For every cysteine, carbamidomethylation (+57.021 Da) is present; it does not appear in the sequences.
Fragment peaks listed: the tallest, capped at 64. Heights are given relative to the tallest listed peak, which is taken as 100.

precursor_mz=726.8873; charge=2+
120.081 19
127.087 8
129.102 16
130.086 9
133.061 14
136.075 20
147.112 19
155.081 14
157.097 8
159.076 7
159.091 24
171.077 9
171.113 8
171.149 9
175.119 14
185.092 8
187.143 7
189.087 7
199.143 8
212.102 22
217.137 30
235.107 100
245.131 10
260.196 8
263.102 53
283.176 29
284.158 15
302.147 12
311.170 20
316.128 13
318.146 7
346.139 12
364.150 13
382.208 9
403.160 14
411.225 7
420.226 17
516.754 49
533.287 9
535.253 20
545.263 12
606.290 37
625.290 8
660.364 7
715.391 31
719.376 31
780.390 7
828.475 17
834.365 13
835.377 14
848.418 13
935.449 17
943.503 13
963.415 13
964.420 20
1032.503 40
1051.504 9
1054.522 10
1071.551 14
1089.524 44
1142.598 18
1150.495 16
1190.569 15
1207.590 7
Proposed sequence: PGGVAQDLPLGLCR
Confidence in the match: 0.99
PTMs: only the fixed ones; Chemical formula: C62H105N19O19S; Calculated monoisotopic mass: 1451.7555 Da; Precursor error: +3.1 ppm; Matched intensity: 19%; Bonds covered: 8 of 13; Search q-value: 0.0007; Order not shown by the fragments: P1-G2, P9-C13
Matched peaks:
127.09,a_2
155.08,b_2
175.12,y_1
212.10,b_3
283.18,a_4
311.17,b_4
382.21,b_5
625.29,b_7
715.39,y_6
828.48,y_7
943.50,y_8
1071.55,y_9
1142.60,y_10

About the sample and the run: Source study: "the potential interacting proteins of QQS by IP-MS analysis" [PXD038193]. Source organism: Arabidopsis thaliana. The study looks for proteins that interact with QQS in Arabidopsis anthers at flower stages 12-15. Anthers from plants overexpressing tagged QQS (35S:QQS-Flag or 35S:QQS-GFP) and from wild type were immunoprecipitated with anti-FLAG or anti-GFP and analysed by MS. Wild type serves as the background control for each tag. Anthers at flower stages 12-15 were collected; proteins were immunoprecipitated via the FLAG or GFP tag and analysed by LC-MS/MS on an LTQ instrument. The protease here was trypsin. Spectra were recorded on LTQ using HCD fragmentation.